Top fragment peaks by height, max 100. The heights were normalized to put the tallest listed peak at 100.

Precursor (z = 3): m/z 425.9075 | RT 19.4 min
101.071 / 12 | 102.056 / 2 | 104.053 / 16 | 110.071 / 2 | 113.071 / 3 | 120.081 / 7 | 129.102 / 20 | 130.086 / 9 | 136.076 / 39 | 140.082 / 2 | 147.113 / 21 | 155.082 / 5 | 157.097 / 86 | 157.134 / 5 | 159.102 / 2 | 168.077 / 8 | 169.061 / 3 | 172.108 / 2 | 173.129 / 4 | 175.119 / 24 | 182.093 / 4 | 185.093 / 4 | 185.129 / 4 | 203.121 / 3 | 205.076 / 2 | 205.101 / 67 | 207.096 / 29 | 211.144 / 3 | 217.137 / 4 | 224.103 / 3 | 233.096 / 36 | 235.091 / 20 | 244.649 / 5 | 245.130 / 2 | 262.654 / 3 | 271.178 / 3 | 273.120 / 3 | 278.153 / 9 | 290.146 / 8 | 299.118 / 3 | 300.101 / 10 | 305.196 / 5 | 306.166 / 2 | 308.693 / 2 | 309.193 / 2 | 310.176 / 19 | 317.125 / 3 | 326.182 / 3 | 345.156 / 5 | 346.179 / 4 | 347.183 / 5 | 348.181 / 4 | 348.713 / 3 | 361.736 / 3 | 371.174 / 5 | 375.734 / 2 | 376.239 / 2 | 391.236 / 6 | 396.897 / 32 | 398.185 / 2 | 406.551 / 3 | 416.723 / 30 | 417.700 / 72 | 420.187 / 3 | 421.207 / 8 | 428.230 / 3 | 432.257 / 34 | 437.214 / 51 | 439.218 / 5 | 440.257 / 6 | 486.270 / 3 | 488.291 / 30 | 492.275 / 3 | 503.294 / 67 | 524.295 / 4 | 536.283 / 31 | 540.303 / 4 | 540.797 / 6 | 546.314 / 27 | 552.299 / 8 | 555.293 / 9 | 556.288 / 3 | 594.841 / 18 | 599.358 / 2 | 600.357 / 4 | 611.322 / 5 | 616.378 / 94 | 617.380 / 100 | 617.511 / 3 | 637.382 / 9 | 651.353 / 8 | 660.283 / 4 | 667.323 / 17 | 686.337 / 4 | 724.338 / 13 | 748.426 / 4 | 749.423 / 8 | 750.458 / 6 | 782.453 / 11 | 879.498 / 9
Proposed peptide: SPGRVNIIEYK - confident, 99%
Modifications: none; Elemental formula: C57H94N16O17; Protein: Peptidase M43 pregnancy-associated plasma-A domain-containing protein (Amuc_1119, B2UR60); Order taken from the database: G3-N6
Interpreted peaks: {"y_1": 147.113, "y_2": 310.176, "y_3": 439.218, "y_4": 552.299, "y_9(2+)": 546.314, "y_10(2+)": 594.841, "y_10(3+)": 396.897, "b_2": 185.093, "b_6": 611.322, "b_6(2+)": 306.166, "y_1-H2O": 129.102, "y_1-NH3": 130.086, "y_3-H2O": 421.207, "b_3-H2O": 224.103, "a_2": 157.097, "Imm-E": 102.056, "Imm-Y": 136.076}
Likely also present: TMLAGSLR, 2+, precursor 424.74. Ions: y_1 175.119, b_2 233.096, b_3 346.179, y_4 432.257, y_5 503.294, y_6 616.378

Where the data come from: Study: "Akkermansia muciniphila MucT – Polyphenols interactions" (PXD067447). Sampled organism(s): Akkermansia muciniphila ATCC BAA-835. Sample details: strain: MucT (ATCC BAA-835); material: cells; medium: basal medium; treatment: vehicle control; time: 21 h. The proteins were cleaved with trypsin. Acquired on Orbitrap Exploris 480 with HCD.